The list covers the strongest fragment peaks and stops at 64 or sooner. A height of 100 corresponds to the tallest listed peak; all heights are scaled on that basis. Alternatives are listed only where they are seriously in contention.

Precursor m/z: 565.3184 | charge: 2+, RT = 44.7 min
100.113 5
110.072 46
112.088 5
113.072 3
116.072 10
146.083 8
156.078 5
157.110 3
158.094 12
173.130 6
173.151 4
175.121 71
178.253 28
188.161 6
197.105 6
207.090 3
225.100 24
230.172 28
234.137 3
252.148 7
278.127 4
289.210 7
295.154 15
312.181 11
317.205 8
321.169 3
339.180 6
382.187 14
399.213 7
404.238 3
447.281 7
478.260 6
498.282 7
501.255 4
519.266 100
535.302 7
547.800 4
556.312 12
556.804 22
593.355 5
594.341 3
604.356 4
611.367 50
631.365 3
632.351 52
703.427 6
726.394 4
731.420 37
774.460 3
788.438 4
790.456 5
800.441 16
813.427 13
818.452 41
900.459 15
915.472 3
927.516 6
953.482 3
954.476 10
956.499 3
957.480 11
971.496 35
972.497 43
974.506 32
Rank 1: (tmt)-SSDIVSHR 99%
Backbone bonds with an ion: 7 of 7 | From protein: AAA ATPase (Dhaf_2031, B8FRF3)
Peak assignments: {"b3": 519.266, "y1": 175.121, "b4": 632.351, "y5": 611.367, "H immonium": 110.072, "b6": 818.452, "b5": 731.420, "whole tag": 230.172, "internal SH": 225.100, "precursor-NH3++": 556.804, "b6-H2O": 800.441, "y2-NH3": 295.154, "y3-NH3": 382.187, "y7": 813.427, "precursor-H2O++": 556.312, "y1-NH3": 158.094, "y2": 312.181, "b1": 317.205, "y4": 498.282, "y3": 399.213, "a1": 289.210, "a5": 703.427, "b7++": 478.260, "internal SH-CO": 197.105, "R-NH3 immonium": 112.088, "y5-H2O": 593.355, "a6": 790.456, "a4": 604.356, "y6": 726.394, "b3-H2O": 501.255, "internal SH-H2O": 207.090, "y1-H2O": 157.110, "y5-NH3": 594.341, "b2": 404.238}

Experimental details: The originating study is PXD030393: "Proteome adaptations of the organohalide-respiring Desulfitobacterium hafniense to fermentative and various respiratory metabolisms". Source species: Desulfitobacterium hafniense DCB-2. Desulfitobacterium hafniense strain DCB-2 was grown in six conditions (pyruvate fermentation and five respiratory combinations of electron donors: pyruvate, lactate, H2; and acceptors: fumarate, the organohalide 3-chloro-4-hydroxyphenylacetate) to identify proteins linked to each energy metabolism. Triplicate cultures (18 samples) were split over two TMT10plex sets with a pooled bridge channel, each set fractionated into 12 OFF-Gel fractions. The protease used was trypsin. MS/MS on Orbitrap Fusion Lumos, fragmentation by HCD.